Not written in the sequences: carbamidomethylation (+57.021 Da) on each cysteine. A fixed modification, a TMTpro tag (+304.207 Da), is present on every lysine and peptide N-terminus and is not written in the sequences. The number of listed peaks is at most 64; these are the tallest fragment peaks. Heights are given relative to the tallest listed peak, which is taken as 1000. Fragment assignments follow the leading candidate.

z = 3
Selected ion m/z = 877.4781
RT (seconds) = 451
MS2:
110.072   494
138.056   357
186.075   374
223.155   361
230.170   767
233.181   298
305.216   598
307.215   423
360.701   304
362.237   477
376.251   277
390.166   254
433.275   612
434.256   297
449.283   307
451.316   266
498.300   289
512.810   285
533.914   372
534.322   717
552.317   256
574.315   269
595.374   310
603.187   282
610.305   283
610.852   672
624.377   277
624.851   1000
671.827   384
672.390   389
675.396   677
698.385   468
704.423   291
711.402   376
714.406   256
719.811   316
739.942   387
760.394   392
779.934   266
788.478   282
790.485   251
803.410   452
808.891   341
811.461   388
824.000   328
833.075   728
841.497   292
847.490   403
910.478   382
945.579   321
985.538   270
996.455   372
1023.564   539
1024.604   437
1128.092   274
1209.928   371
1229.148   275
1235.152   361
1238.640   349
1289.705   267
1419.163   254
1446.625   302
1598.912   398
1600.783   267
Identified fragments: H immonium at 110.072, b1 at 376.251, y1 at 451.316, b7^2 at 512.810, b9^2 at 624.851, b10-H2O^2 at 672.390, b4 at 675.396, y3 at 698.385, y10^2 at 760.394, b12-H2O^2 at 779.934, b5 at 788.478, y4 at 811.461, b14^2 at 910.478, b7 at 1024.604, y17^2 at 1128.092
ID: ALADLVHSHIQSNELCSK
Match probability: 99%
Modified residues: only the fixed ones | Calculated mass: 2629.4143 Da | Matched intensity: 26% | Bonds covered: 9 of 17 | Protein match: Ferrochelatase, mitochondrial (FECH, P22830) | Residues: 380-397 | Taxon: Homo sapiens | Stretches of unproven order: L2-D4, V6-H7, I10-E14, C16-S17

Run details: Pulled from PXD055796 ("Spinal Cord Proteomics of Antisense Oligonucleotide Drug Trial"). The sample material stems from Homo sapiens. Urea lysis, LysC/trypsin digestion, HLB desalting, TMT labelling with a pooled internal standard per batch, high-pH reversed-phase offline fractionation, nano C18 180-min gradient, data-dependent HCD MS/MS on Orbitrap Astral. Recorded for this sample: run type: fraction series; material: spinal cord tissue; extract: high-pH reversed-phase peptide fraction; fraction: 06. Protease: trypsin. MS2 spectra: HCD, acquired on Orbitrap Astral.